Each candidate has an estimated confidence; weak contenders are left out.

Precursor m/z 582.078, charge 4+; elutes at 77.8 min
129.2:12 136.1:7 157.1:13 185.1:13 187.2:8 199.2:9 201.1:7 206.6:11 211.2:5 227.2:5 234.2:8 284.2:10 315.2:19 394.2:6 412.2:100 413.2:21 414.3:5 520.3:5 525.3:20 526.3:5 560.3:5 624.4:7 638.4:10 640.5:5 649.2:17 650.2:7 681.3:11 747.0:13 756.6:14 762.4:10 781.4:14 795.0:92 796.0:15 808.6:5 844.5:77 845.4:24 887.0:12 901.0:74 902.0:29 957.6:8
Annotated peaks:
- y3 +PAK, 315.2
- y4 +P, 412.2
- y4²⁺, 206.6
- y5 +I, 525.3
- y6 +L, 638.4
- y13²⁺, 747.0
- b4, 520.3
- b5 +E, 649.2
- b6 +L, 762.4
- b10²⁺, 624.4
- b11²⁺ +I, 681.3
- b13²⁺ +LD, 795.0
- b14²⁺ +V, 844.5
- b15²⁺ +L, 901.0
- b16²⁺ +I, 957.6
- y2-NH3, 201.1
- y4-H2O, 394.2
- y4 13C, 413.2
- y5 13C, 526.3
- b5 13C, 650.2
Sequences that fit: {"YRAEELAEERILDVLIPPAK": "99%"}
Mods: none
Cleavages seen: 11 of 19
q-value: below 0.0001
Measured neutral mass: 2324.283 Da
Order taken from the database: Y1-E4, E8-R10, L12-D13, P18-K20

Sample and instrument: Proteins were subjected to digestion with trypsin. Which instrument and fragmentation? Orbitrap Fusion and HCD. Fragment m/z values are accurate only to about 0.5.